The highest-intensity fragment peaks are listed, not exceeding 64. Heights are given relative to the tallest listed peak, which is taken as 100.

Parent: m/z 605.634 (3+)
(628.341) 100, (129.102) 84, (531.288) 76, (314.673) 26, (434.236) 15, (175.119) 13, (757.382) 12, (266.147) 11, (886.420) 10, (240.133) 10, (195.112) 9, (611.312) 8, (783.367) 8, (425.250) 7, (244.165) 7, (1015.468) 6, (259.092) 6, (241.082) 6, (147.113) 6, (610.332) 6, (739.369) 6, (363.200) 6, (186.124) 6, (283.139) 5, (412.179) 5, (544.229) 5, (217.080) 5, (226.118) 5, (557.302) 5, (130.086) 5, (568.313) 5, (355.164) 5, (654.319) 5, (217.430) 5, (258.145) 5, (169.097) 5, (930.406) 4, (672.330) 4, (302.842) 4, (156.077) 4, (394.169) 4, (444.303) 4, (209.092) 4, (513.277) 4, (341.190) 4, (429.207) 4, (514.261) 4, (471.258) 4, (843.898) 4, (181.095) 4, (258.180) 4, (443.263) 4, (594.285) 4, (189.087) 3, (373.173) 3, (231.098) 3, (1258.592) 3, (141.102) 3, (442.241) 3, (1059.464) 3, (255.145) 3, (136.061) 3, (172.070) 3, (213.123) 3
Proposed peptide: KGNEKDKEEEPPASTR
How sure: 99%
Alternative assignments: none close
Modifications: none | Formula: C74H123N23O30 | Monoisotopic mass: 1813.8806 Da | Intensity explained: 67% | Bond coverage: 13 of 15 | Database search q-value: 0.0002 | Observed mass: 1813.880 Da
Identified fragments: 628.341: y6 | 531.288: y5 | 314.673: y6^2 | 434.236: y4 | 175.119: y1 | 757.382: y7 | 266.147: y5^2 | 886.420: y8 | 240.133: int. EK-H2O | 195.112: int. PP | 611.312: y6-NH3 | 1015.468: y9 | 259.092: int. EE | 241.082: int. EE-H2O | 610.332: y6-H2O | 739.369: y7-H2O | 363.200: y3 | 186.124: b2 | 283.139: b3-NH3 | 412.179: b4-NH3 | 557.302: b5 | 355.164: int. EKD-H2O | 654.319: b6-H2O | 258.145: int. EK | 169.097: b2-NH3 | 672.330: b6 | 513.277: y5-H2O | 429.207: b4 | 514.261: y5-NH3 | 843.898: y15^2 | 594.285: b10^2 | 189.087: int. ST | 373.173: int. EKD | 231.098: int. EE-CO | 1258.592: y11 | 172.070: int. GN

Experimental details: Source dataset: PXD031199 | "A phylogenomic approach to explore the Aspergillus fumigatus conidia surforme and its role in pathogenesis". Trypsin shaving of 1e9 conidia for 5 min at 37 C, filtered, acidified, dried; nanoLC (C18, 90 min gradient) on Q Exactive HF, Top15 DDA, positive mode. Sample conditions: material: conidial surface peptides (trypsin shaving); medium: potato dextrose agar. Proteolytic enzyme: trypsin. The instrument in this experiment was Q Exactive HF.